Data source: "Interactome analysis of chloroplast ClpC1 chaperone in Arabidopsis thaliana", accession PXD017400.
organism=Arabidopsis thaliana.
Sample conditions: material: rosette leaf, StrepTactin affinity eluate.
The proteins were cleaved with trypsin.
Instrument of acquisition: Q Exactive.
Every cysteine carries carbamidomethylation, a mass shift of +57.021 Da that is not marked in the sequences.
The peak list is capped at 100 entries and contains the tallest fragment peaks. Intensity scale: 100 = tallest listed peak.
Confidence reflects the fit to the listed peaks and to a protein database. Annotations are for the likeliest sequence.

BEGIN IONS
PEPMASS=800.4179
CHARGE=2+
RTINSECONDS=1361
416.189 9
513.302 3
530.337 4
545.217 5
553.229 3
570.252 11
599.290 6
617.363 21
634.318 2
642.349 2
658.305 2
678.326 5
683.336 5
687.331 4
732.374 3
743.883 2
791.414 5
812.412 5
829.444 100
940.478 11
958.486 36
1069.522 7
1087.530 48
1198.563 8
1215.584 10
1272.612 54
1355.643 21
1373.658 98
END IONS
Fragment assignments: 530.34 y5 | 617.36 y6 | 829.44 y8 | 958.49 y9 | 1087.53 y10 | 1215.58 y11 | 1272.61 y12 | 1373.66 y13 | 687.33 y13++ | 743.88 y14++ | 513.30 b5 | 642.35 b6 | 812.41 y8-NH3 | 940.48 y9-H2O | 1069.52 y10-H2O | 1198.56 y11-NH3 | 599.29 y11-H2O++ | 1355.64 y13-H2O | 678.33 y13-H2O++ | 791.41 p-H2O++ | 570.25 int(PDSGNV)
First choice: IITGQEEPDSGNVIK, probability 99%
PTMs: none; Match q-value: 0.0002; Observed mass: 1598.821 Da; Residues whose order the peaks leave open: P8-D9, G11-K15